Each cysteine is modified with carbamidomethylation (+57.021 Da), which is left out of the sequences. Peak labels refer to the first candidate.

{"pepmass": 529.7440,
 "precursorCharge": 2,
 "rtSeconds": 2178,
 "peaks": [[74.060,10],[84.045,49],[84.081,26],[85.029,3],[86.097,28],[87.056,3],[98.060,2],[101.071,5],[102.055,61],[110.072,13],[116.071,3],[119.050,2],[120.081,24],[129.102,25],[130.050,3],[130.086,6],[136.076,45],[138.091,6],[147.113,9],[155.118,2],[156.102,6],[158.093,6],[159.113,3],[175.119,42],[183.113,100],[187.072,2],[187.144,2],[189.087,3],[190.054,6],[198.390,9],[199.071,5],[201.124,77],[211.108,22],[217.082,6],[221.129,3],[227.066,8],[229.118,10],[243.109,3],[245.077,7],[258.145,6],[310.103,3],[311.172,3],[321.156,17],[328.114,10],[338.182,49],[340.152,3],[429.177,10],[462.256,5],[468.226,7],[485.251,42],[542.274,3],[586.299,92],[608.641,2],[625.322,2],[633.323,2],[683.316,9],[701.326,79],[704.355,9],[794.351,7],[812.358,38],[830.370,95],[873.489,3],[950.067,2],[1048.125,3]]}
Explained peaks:
y1 175.119
y2 338.182
y3 485.251
y4 586.299
y5 701.326
y6 830.370
b2 229.118
y1-NH3 158.093
y2-NH3 321.156
y3-NH3 468.226
y5-H2O 683.316
y6-H2O 812.358
b2-H2O 211.108
b3-H2O 340.152
a1 102.055
a2 201.124
internal-DT-CO 189.087
internal-DT-H2O 199.071
internal-DT 217.082
internal-ED-H2O 227.066
internal-ED 245.077
imm T 74.060
imm E-H2O 84.045
imm F 120.081
imm Y 136.076
Leading candidate: EVEDTFYR
Confidence: high
Modified residues: none
Elemental formula: C47H67N11O17
Monoisotopic mass: 1057.4716 Da
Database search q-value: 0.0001
Protein: Eukaryotic translation initiation factor 5 (G4LVM9)
Protein positions: 8-15
Precursor neutral mass: 1057.473 Da
Stretches of unproven order: E1-V2

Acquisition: The sample derives from Schistosoma mansoni. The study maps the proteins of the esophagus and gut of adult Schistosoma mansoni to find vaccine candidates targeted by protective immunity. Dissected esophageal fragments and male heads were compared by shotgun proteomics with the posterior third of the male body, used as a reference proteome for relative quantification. Sample details: material: esophageal fragment; time: adult, 45 days after mouse infection. The enzyme used for digestion was trypsin.